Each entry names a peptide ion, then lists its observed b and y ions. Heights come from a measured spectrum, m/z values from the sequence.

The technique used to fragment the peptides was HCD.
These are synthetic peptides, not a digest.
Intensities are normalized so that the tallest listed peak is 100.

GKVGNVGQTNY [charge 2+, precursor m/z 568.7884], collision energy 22
- 182.0812 | 90 <y1>
- 186.1237 | 75 <b2>
- 285.1921 | 13 <b3>
- 296.1241 | 69 <y2>
- 342.2136 | 20 <b4>
- 397.1718 | 50 <y3>
- 421.2299 | 7 <b9(2+)>
- 456.2565 | 25 <b5>
- 478.2514 | 57 <b10(2+)>
- 525.2303 | 11 <y4>
- 555.3250 | 100 <b6>
- 582.2518 | 53 <y5>
- 612.3464 | 17 <b7>
- 681.3203 | 23 <y6>
- 740.4050 | 74 <b8>
- 795.3632 | 11 <y7>
- 841.4526 | 84 <b9>
- 852.3846 | 14 <y8>
- 951.4531 | 57 <y9>
- 955.4955 | 86 <b10>

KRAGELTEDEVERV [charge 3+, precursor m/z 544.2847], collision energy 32
- 118.0863 | 8 <y1>
- 271.6559 | 4 <b5(2+)>
- 274.1874 | 15 <y2>
- 285.2033 | 3 <b2>
- 328.1979 | 22 <b6(2+)>
- 373.6876 | 2 <y6(2+)>
- 378.7218 | 25 <b7(2+)>
- 403.2299 | 49 <y3>
- 413.2619 | 3 <b4>
- 443.2431 | 24 <b8(2+)>
- 488.7327 | 3 <y8(2+)>
- 500.7565 | 34 <b9(2+)>
- 502.2984 | 61 <y4>
- 542.3045 | 40 <b5>
- 565.2778 | 12 <b10(2+)>
- 614.8120 | 4 <b11(2+)>
- 631.3409 | 51 <y5>
- 655.3886 | 41 <b6>
- 746.3679 | 100 <y6>
- 751.8759 | 2 <y13(2+)>
- 756.4363 | 15 <b7>
- 875.4105 | 62 <y7>
- 885.4789 | 11 <b8>
- 976.4582 | 24 <y8>
- 1000.5058 | 7 <b9>
- 1129.5483 | 4 <b10>

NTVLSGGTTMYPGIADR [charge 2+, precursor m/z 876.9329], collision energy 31
- 175.1190 | 17 <y1>
- 216.0979 | 58 <b2>
- 315.1663 | 65 <b3>
- 361.1830 | 19 <y3>
- 428.2504 | 14 <b4>
- 515.2824 | 9 <b5>
- 531.2885 | 6 <y5>
- 628.3413 | 83 <y6>
- 791.4046 | 39 <y7>
- 922.4451 | 27 <y8>
- 1023.4928 | 29 <y9>
- 1124.5405 | 18 <y10>
- 1125.5245 | 6 <b11>
- 1181.5619 | 24 <y11>
- 1238.5834 | 63 <y12>
- 1325.6155 | 100 <y13>
- 1438.6995 | 39 <y14>
- 1537.7679 | 6 <y15>